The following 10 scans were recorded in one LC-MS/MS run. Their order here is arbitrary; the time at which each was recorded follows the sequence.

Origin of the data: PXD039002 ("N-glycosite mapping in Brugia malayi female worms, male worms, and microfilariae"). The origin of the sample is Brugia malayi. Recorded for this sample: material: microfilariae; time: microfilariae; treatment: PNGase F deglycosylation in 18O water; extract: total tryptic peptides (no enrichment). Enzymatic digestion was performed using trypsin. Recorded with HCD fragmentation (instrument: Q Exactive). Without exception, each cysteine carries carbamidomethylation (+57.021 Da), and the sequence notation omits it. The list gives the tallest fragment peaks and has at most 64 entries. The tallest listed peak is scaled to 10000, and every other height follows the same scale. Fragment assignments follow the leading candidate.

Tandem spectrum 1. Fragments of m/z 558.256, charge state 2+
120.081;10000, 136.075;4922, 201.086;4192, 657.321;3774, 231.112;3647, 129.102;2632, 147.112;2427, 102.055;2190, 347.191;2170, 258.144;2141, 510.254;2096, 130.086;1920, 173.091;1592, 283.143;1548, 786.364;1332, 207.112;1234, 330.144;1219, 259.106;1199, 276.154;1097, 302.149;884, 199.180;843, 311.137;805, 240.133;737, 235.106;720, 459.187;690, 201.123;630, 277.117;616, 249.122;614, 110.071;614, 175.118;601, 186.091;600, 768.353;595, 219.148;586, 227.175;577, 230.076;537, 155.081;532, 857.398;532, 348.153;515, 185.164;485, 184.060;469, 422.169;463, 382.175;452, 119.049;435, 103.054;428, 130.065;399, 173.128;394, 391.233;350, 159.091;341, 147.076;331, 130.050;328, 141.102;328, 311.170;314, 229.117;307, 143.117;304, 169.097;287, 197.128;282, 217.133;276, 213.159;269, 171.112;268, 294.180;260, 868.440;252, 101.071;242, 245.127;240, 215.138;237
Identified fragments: y1 +K 147.112, y2 +E 276.154, y3 +A 347.191, y4 +Y 510.254, y5 +F 657.321, y6 +E 786.364, y7 +A 857.398, b2 +[Gln->pyro-Glu]-QF 259.106, b3 +A 330.144, b4 +E 459.187, y1-H2O 129.102, y1-NH3 130.086, y2-H2O 258.144, y6-H2O 768.353, a2 231.112, a3 302.149, internal AE-CO 173.091, internal AE 201.086, internal YA-CO 207.112, internal YA 235.106, internal EF-CO 249.122, internal EF 277.117, internal FY-CO 283.143, internal FY 311.137, internal FAE 348.153, internal FYA 382.175, imm(Q) 101.071, imm(E) 102.055, imm(F) 120.081, imm(Y) 136.075
Match: [Gln->pyro-Glu]-QFAEFYAEK [high]
Recorded at 86.2 min

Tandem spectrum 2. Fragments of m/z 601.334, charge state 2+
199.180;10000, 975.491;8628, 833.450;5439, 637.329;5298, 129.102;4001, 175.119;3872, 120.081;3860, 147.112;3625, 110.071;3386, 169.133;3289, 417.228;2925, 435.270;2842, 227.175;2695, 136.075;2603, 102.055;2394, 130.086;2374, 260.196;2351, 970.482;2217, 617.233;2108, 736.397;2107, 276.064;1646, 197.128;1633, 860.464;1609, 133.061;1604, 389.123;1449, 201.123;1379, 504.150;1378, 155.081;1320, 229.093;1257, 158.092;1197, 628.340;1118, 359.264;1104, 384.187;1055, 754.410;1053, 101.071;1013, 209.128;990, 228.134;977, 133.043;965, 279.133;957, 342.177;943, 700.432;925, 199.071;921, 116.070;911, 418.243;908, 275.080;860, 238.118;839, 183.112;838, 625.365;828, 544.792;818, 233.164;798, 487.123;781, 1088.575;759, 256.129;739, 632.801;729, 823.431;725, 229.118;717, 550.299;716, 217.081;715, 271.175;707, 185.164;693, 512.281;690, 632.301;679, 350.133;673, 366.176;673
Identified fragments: y1 +K 147.112, y2 +L 260.196, y3 +V 359.264, y6 +NNL 700.432, y7 +C 860.464, y8 +D 975.491, y9 +L 1088.575, y9^2 544.792, b2 +LL 227.175, y1-H2O 129.102, y1-NH3 130.086, a2 199.180, internal NNL 342.177, internal CNN 389.123, internal DCNN 504.150, imm(C(cam)) 133.043
Match: LLDCNNLVLK [high]
Probably co-isolated: KPGTQLESEPVSDFIR/3 at m/z 601.65, with y1 175.119, y3 435.270, b5 512.281, y4 550.299, b6 625.365, y5 637.329, y6 736.397, b7 754.410, y7 833.450, b9 970.482
Recorded at 65.6 min

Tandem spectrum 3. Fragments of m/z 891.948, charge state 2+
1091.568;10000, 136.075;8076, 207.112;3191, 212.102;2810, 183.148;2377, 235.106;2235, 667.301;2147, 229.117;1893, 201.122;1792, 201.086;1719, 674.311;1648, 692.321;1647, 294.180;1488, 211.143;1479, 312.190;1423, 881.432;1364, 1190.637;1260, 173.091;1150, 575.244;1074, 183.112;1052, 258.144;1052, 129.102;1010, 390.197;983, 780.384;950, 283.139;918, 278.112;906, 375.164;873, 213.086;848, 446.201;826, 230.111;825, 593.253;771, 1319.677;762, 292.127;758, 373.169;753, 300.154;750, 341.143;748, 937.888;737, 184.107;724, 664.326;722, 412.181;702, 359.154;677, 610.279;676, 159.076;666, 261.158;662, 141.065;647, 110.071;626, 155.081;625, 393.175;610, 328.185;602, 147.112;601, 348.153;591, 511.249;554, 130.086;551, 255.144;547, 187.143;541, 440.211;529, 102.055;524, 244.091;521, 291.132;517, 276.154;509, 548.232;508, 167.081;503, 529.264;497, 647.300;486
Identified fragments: y1 +K 147.112, y2 +E 276.154, y3 +N 390.197, y5 +GY 610.279, y6 +G 667.301, y7 +L 780.384, y8 +T 881.432, y10 +PI 1091.568, y11 +V 1190.637, y12 +E 1319.677, b2 +YA 235.106, b3 +G 292.127, b4 +T 393.175, b6 +AE 593.253, b7 +V 692.321, y1-H2O 129.102, y1-NH3 130.086, y2-H2O 258.144, y3-NH3 373.169, b4-H2O 375.164, b5-H2O 446.201, b6-H2O 575.244, b7-H2O 674.311, a2 207.112, a7 664.326, internal GT-H2O 141.065, internal TA-H2O 155.081, internal GT 159.076, internal TA 173.091, internal PI-CO 183.148, internal AE 201.086, internal EV-CO 201.122, internal PI 211.143, internal AGT-H2O 212.102, internal EV 229.117, internal AGT 230.111, internal NE 244.091, internal YN 278.112, internal PIT-H2O 294.180, internal AEV 300.154, internal PIT 312.190, internal GTAE 359.154, imm(E) 102.055, imm(Y) 136.075
Match: YAGTAEVPITLGGYNEK [high]
Recorded at 73.5 min

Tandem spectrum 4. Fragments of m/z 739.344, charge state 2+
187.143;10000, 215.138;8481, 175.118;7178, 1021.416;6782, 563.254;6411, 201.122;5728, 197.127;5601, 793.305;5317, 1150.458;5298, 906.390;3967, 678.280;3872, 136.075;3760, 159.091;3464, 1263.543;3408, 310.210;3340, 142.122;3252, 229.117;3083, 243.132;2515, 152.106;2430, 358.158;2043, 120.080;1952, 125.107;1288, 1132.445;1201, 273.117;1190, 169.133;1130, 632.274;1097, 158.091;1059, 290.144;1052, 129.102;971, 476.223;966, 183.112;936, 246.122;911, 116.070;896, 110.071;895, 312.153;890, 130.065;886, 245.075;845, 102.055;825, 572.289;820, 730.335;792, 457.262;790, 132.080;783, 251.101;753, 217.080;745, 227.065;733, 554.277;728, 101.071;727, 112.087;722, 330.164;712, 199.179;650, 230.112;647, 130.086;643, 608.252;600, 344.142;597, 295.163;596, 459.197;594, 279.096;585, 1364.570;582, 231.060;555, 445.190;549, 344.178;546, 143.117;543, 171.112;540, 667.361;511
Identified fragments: y1 +R 175.118, y2 +D 290.144, y3 +W 476.223, y4 +S 563.254, y5 +D 678.280, y6 +D 793.305, y7 +L 906.390, y8 +D 1021.416, y9 +E 1150.458, y10 +L 1263.543, y10^2 632.274, b2 +LT 215.138, b4 +LE 457.262, b5 +D 572.289, y1-NH3 158.091, y2-NH3 273.117, y3-NH3 459.197, y7-NH3^2 445.190, y9-H2O 1132.445, b2-H2O 197.127, b3-H2O 310.210, b5-H2O 554.277, b6-H2O 667.361, a2 187.143, parent-H2O^2 730.335, internal DL-CO 201.122, internal ED-CO 217.080, internal ED-H2O 227.065, internal DL 229.117, internal DD 231.060, internal LE 243.132, internal ED 245.075, internal DLD 344.142, internal TLE 344.178, internal LED 358.158, imm(E) 102.055, imm(R-NH3) 112.087, imm(W) 159.091
Match: LTLEDLDDSWDR [high]
Recorded at 92.5 min

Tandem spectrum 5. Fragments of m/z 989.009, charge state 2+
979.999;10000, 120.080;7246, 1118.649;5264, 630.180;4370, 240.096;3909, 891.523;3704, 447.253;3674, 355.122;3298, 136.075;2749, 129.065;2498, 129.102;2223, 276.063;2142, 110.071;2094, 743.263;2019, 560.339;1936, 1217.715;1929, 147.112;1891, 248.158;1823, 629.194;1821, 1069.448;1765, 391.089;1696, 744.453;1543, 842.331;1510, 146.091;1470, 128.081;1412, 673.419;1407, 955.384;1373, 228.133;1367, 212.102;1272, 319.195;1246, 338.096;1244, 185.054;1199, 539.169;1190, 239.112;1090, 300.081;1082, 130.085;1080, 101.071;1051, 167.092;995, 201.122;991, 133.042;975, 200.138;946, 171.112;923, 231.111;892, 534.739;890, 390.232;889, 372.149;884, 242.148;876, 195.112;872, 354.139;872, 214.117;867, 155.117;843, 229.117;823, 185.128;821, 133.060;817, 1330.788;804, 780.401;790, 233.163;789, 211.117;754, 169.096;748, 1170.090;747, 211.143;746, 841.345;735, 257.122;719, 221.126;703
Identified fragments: y1 +K 147.112, y2 +T 248.158, y3 +A 319.195, y4 +A 390.232, y5 +G 447.253, y6 +L 560.339, y7 +L 673.419, y8 +A 744.453, y9 +F 891.523, y11 +NI 1118.649, y12 +V 1217.715, y13 +L 1330.788, b2 +QQ 257.122, b3 +D 372.149, y1-H2O 129.102, y1-NH3 130.085, b2-H2O 239.112, b2-NH3 240.096, b3-H2O 354.139, b3-NH3 355.122, b5-H2O 629.194, b5-NH3 630.180, b6-NH3 743.263, b7-H2O 841.345, b7-NH3 842.331, b8-H2O 955.384, b9-NH3 1069.448, a1 101.071, parent-H2O^2 979.999, internal GA 129.065, internal LG 171.112, internal AL 185.128, internal NI-CO 200.138, internal DL-CO 201.122, internal VN 214.117, internal NI 228.133, internal DL 229.117, internal LGA 242.148, internal DC 276.063, internal DCD 391.089, imm(F) 120.080, imm(C(cam)) 133.042
Match: QQDCDLVNIFALLGAATK [high]
Recorded at 150.9 min

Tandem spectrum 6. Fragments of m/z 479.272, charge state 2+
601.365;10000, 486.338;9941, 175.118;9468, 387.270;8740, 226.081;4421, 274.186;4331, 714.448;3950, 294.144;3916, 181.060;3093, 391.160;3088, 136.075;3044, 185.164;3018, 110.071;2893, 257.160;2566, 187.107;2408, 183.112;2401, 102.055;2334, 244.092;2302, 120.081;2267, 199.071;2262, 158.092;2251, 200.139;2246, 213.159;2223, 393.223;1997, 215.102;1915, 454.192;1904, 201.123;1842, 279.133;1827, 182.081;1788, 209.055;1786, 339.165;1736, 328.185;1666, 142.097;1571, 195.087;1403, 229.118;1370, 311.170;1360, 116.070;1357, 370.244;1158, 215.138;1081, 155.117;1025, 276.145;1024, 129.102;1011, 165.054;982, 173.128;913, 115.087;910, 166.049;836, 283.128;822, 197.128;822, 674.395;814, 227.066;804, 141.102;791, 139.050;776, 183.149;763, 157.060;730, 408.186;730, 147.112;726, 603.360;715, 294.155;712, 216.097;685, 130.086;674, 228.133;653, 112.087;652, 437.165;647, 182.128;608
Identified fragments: y1 +R 175.118, y2 +V 274.186, y3 +L 387.270, y4 +V 486.338, y5 +D 601.365, y6 +L 714.448, b2 +EN 244.092, y1-NH3 158.092, y2-NH3 257.160, y3-NH3 370.244, b2-H2O 226.081, b2-NH3 227.066, b3-H2O 339.165, b4-H2O 454.192, a1 102.055, a2 216.097, internal VL-CO 185.164, internal DV-CO 187.107, internal NL-CO 200.139, internal LD-CO 201.123, internal VL 213.159, internal DV 215.102, internal NL 228.133, internal LD 229.118, internal LDV 328.185, imm(R-NH3) 112.087
Match: ENLDVLVR [high]
Recorded at 56.8 min

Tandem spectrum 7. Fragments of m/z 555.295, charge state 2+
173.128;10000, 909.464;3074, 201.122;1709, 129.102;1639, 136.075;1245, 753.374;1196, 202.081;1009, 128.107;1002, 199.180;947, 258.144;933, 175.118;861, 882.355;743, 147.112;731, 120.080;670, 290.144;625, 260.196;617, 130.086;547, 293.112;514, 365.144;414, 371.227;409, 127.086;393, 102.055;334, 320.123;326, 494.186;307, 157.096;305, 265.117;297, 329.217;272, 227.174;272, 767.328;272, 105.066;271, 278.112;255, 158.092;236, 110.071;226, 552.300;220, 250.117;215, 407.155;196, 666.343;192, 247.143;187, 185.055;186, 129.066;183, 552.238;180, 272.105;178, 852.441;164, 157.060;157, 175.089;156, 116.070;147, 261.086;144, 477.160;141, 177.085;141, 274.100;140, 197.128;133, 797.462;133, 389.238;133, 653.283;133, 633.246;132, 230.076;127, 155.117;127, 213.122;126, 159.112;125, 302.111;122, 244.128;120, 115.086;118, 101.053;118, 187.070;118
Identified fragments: y1 +K 147.112, y2 +I 260.196, y3 +E 389.238, y4 +Y 552.300, y5 +N 666.343, y6 +S 753.374, y7 +V 852.441, y8 +G 909.464, b2 +SI 201.122, b3 +G 258.144, y1-H2O 129.102, y1-NH3 130.086, y3-H2O 371.227, a2 173.128, internal GV 157.096, internal SN 202.081, internal GVS 244.128, internal NY-CO 250.117, internal YE-CO 265.117, internal NY 278.112, internal YE 293.112, internal SNY 365.144, internal NYE 407.155, internal SNYE 494.186, imm(E) 102.055, imm(Y) 136.075
Match: SIGVSNYEIK [high]
Recorded at 52.6 min

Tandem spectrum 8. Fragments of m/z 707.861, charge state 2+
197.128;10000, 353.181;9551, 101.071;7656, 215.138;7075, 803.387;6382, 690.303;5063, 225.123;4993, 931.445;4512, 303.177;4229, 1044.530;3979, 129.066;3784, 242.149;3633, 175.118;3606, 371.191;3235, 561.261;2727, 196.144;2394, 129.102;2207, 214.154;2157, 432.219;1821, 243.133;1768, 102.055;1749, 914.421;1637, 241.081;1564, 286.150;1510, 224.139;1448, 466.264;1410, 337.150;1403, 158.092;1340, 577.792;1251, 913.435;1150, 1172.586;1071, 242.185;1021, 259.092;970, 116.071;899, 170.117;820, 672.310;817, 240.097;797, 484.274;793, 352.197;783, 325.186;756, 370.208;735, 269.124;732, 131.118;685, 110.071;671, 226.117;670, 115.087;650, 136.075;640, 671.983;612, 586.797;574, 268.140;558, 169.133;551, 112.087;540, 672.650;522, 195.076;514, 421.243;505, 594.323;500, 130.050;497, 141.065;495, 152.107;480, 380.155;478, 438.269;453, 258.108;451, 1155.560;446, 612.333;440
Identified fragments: y1 +R 175.118, y2 +Q 303.177, y3 +E 432.219, y4 +E 561.261, y5 +E 690.303, y6 +I 803.387, y7 +Q 931.445, y8 +L 1044.530, y9 +Q 1172.586, y9^2 586.797, b2 +EI 243.133, b3 +Q 371.191, b4 +L 484.274, b5 +Q 612.333, y1-NH3 158.092, y2-NH3 286.150, y7-H2O 913.435, y7-NH3 914.421, y9-NH3 1155.560, y9-H2O^2 577.792, b2-H2O 225.123, b3-H2O 353.181, b4-H2O 466.264, b5-H2O 594.323, a1 102.055, a2 215.138, internal IQ-CO 214.154, internal EQ-H2O 240.097, internal EE-H2O 241.081, internal IQ 242.149, internal EQ 258.108, internal EE 259.092, internal QLQ 370.208, imm(Q) 101.071, imm(R-NH3) 112.087
Match: EIQLQIEEEQR [high]
Recorded at 57.7 min

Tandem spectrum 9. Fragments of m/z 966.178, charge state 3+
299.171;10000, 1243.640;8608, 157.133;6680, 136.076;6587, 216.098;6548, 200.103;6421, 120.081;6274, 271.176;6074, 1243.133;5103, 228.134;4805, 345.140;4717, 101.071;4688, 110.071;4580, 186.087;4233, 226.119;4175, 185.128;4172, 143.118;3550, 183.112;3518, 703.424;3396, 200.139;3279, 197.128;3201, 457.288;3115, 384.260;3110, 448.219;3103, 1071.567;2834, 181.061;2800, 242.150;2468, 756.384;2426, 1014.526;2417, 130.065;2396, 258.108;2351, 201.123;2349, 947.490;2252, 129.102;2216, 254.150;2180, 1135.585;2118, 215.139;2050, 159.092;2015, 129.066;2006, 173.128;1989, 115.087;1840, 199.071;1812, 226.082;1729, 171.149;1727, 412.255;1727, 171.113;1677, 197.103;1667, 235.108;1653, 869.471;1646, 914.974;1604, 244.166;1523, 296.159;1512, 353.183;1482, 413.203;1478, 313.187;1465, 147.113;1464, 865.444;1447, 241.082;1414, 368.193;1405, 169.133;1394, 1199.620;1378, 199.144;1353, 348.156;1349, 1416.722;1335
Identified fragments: y1 +K 147.113, y2 +P 244.166, y4 +GR 457.288, y6 +FV 703.424, y8 +ED 947.490, y12 1416.722, y15^2 +VVD 865.444, y16^2 +V 914.974, y18^2 +AQ 1014.526, y20^2 +EI 1135.585, y21^2 +Q 1199.620, y22^2 +S 1243.133, b2 +IA 185.128, b3 +G 242.150, b4 +G 299.171, b5 +I 412.255, b8 +SQE 756.384, b9 +I 869.471, y1-H2O 129.102, a2 157.133, a4 271.176, a5 384.260, internal AGG 186.087, internal GGI 228.134, internal IAQ 313.187, internal SQE 345.140, imm(Q) 101.071, imm(F) 120.081, y22^2+i 1243.640
Match: IAGGISQEIAQVVVDNQNIEDFVGRPK [high]
Recorded at 143.7 min

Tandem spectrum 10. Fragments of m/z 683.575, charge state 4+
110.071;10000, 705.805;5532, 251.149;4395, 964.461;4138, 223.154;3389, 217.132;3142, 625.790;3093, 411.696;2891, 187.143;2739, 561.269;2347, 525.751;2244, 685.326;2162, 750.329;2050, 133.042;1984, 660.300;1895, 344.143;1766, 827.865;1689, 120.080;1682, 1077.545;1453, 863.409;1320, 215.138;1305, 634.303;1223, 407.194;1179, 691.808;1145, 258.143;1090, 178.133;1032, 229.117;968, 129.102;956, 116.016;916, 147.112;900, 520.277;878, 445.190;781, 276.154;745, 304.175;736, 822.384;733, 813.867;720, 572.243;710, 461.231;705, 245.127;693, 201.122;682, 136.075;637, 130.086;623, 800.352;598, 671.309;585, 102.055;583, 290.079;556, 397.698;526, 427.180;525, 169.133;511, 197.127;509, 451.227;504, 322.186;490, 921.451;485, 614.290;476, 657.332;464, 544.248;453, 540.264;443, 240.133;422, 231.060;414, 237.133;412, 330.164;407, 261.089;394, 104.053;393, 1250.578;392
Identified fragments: y1 +K 147.112, y2 +E 276.154, y3 +M 407.194, y4 +L 520.277, y6 +DD 750.329, y7 +L 863.409, y8 +T 964.461, y9 +I 1077.545, b2 +HL 251.149, b3 +A 322.186, b4 +E 451.227, b5 +Y 614.290, b6 +A 685.326, b7 +H 822.384, b7^2 411.696, b8 +V 921.451, b8^2 461.231, b9^2 +E 525.751, b10^2 +A 561.269, b11 +E 1250.578, b11^2 625.790, b12^2 +C 705.805, b14^2 +PF 827.865, y1-H2O 129.102, y1-NH3 130.086, y2-H2O 258.143, b3-H2O 304.175, a2 223.154, a6 657.332, internal IT-CO 187.143, internal IT-H2O 197.127, internal VE-CO 201.122, internal IT 215.138, internal PF-CO 217.132, internal VE 229.117, internal DD 231.060, internal HV 237.133, internal PF 245.127, internal ME 261.089, internal EC 290.079, internal TLD 330.164, internal LDD 344.143, internal TLDD 445.190, imm(E) 102.055, imm(M) 104.053, imm(H) 110.071, imm(F) 120.080, imm(C(cam)) 133.042, imm(Y) 136.075
Match: HLAEYAHVEAECPFITLDDLMEK [high]
Recorded at 145.5 min